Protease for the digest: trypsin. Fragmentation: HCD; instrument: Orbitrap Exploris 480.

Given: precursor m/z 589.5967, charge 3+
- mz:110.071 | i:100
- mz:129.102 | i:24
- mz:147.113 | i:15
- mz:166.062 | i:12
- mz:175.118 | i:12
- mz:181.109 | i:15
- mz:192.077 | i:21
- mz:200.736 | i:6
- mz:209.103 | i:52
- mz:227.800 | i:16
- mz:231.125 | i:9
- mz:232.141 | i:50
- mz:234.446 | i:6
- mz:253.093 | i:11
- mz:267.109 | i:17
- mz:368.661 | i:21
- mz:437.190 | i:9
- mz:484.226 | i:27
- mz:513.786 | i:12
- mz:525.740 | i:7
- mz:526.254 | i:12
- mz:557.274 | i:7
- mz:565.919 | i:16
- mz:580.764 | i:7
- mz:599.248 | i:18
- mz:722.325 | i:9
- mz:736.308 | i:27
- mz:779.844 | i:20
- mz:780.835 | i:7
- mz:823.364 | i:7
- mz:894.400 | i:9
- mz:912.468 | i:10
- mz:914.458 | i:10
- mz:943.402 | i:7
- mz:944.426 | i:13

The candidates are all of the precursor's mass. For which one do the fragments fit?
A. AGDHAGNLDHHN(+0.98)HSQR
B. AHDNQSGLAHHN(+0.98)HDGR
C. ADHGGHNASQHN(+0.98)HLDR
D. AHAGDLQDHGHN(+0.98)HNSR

B, which is AHDNQSGLAHHN(+0.98)HDGR.

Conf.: near certain, 99%
Assignments: y(1) = 175.118; y(2) = 232.141; y(4) = 484.226; y(5) = 599.248; y(6) = 736.308; y(6)++ = 368.661; y(7)++ = 437.190; y(8) = 944.426; y(13)++ = 722.325; y(14)++ = 779.844; y(15)+++ = 565.919; b(2) = 209.103; b(8) = 823.364; b(9) = 894.400; a(2) = 181.109; int(HD) = 253.093; immonium H = 110.071